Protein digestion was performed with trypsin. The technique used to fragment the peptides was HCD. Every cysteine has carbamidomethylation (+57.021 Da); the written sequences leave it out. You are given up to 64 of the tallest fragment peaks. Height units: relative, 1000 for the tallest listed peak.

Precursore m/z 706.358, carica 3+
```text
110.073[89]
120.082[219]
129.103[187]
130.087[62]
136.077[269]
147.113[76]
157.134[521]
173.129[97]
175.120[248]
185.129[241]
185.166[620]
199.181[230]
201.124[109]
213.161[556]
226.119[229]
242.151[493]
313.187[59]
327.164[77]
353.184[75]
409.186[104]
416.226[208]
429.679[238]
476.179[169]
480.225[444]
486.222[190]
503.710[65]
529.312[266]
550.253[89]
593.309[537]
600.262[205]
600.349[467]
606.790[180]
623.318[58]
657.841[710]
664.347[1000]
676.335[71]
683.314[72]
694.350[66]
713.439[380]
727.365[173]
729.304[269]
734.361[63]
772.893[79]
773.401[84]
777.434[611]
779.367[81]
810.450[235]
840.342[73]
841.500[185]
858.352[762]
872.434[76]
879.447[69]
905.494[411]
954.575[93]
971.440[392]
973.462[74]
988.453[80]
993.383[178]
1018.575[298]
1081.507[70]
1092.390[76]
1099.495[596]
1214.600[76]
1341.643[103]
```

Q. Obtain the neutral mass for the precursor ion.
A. Subtract 1.00728 from the m/z and multiply the result by 3: 2116.052 Da.

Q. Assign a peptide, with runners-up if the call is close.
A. PQTSGEEELQLQLALAM[Oxidation]SR
Confidence: 99%
Runners-up: -

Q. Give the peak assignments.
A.
175.12 y1
409.19 y3
480.23 y4
593.31 y5
664.35 y6
777.43 y7
905.49 y8
1018.58 y9
226.12 b2
327.16 b3
600.26 b6
729.30 b7
858.35 b8
971.44 b9
1099.50 b10
416.23 y4-CH4SO
529.31 y5-CH4SO
600.35 y6-CH4SO
954.58 y9-CH4SO
840.34 b8-H2O
157.13 int. LA-CO
185.13 int. LA
242.15 int. LQ
313.19 int. QLA

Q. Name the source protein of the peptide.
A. Epsin-2 (EPN2, O95208), residues 270 to 288; it is shared, with other genes numbering 1.

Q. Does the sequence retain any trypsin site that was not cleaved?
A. The peptide contains none.

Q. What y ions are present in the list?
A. y1, y3, y4, y5, y6, y7, y8 and y9.